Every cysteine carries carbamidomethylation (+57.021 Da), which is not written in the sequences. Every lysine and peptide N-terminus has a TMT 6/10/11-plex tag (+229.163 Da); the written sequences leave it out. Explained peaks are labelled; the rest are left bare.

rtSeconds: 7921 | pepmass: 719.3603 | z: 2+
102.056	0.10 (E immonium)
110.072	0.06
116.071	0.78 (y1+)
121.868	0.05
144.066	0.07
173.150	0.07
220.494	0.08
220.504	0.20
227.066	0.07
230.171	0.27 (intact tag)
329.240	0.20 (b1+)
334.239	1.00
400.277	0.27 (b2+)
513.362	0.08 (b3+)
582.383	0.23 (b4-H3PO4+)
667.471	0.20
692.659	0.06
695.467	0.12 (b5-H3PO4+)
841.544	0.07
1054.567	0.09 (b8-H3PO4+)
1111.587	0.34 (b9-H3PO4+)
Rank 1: VALS(ph)LEDDGLP (99%)
Calculated monoisotopic mass: 1436.7003 Da | Order not fixed by the main ion series: S4-L10

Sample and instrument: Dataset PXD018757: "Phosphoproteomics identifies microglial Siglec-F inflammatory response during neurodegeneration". Sample organism: Mus musculus. Sample details: method: TMT labelled, phosphopeptide enrichment, LC-MS/MS. Proteins were digested with trypsin. The spectra were recorded with HCD fragmentation.